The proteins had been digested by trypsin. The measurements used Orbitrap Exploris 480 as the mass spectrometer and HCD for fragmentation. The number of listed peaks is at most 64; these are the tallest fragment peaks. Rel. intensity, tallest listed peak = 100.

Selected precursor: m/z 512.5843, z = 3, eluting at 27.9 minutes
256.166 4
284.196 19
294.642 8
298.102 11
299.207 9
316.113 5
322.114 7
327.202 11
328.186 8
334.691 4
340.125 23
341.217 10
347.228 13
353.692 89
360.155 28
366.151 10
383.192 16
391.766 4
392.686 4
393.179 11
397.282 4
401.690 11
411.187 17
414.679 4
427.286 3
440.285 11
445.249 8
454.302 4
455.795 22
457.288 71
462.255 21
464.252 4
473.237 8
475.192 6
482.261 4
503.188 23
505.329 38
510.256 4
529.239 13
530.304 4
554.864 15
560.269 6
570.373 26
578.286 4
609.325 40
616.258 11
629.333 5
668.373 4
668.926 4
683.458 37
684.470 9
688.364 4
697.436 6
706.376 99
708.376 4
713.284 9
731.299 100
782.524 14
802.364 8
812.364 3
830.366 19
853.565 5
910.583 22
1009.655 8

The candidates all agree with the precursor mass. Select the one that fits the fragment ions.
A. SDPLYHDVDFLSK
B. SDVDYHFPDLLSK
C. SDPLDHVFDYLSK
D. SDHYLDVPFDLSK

(D)

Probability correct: 99%
Fragment assignments: {"731.30": "b6", "706.38": "y6", "353.69": "y6++", "609.33": "y5", "360.16": "internal PFD", "340.13": "b3", "503.19": "b4", "462.26": "y4", "830.37": "b7", "347.23": "y3", "529.24": "internal DHYL", "366.15": "b6++", "713.28": "b6-H2O", "473.24": "internal PFDL", "328.19": "internal LDV", "322.11": "b3-H2O", "560.27": "internal PFDLS", "475.19": "a4", "688.36": "y6-H2O", "812.36": "b7-H2O"}